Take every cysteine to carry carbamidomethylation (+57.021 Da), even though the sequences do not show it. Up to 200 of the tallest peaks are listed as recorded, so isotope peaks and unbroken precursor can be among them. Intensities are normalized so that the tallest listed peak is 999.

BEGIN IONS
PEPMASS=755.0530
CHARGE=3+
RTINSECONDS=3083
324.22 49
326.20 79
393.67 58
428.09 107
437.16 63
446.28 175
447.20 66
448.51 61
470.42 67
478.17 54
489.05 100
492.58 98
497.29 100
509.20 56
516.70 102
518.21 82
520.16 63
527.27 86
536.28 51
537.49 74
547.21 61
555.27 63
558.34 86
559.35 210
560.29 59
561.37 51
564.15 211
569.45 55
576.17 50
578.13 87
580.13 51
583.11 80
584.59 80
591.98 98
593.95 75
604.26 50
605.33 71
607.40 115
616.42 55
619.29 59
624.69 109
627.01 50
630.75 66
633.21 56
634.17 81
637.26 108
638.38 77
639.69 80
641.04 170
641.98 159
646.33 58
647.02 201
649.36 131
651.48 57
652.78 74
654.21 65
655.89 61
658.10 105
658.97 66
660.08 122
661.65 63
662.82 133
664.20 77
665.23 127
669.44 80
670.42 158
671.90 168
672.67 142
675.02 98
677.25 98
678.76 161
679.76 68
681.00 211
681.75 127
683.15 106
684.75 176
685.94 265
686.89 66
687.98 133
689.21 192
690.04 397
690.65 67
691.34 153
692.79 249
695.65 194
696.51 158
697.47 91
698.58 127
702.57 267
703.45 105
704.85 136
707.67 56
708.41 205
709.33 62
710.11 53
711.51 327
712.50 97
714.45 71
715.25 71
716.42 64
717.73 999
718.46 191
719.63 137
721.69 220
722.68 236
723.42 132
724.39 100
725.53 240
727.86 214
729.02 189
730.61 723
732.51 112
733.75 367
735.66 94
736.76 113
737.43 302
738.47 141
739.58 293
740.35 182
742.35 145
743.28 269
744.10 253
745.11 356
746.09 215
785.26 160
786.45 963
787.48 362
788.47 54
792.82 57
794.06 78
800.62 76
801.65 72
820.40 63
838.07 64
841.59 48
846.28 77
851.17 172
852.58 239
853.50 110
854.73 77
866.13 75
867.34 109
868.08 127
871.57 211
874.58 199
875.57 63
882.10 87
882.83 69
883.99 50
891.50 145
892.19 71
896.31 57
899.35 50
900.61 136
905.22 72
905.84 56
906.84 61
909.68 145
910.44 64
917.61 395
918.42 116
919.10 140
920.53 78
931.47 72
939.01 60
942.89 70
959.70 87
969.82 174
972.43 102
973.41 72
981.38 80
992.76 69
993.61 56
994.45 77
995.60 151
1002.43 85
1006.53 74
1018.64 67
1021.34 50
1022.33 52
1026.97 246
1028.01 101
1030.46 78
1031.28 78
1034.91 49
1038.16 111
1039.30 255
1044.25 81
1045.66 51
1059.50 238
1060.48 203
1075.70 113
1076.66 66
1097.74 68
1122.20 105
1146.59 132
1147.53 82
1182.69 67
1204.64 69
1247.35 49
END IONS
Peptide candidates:
1) IPDTHLVM(+15.99)HGSSSVPQDWLK - 99%
Mods: oxidation on M8 | Matched intensity: 24% | Bonds covered: 14 of 19 | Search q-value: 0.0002 | Precursor neutral mass: 2262.137 Da | Order not fixed by the main ion series: V7-G10, Q16-D17, L19-K20
Annotation: 446.28 [y3 +WLK], 689.21 [y5 +QD], 786.45 [y6 +P], 972.43 [y8 +SV], 1059.50 [y9 +S], 1146.59 [y10 +S], 919.10 [y16 2+], 1026.97 [y18 2+ +DT], 1075.70 [y19 2+ +P], 717.73 [y19 3+], 326.20 [b3 +IPD], 564.15 [b5 +TH], 677.25 [b6 +L], 559.35 [b10 2+], 1204.64 [b11 +S], 690.04 [b13 2+ +SS], 739.58 [b14 2+ +V], 909.68 [b17 2+ +PQD], 1002.43 [b18 2+ +W], 730.61 [b14-H2O 2+], 447.20 [y3 iso1], 787.48 [y6 iso1], 973.41 [y8 iso1], 1147.53 [y10 iso1]

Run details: Sample details: organism: Azotobacter chroococcum; strain: NCIMB 8003; material: cells. The protease here was trypsin. The fragmentation method was CID, and the measurements were made on Orbitrap Fusion. Fragment tolerance: 0.5 m/z.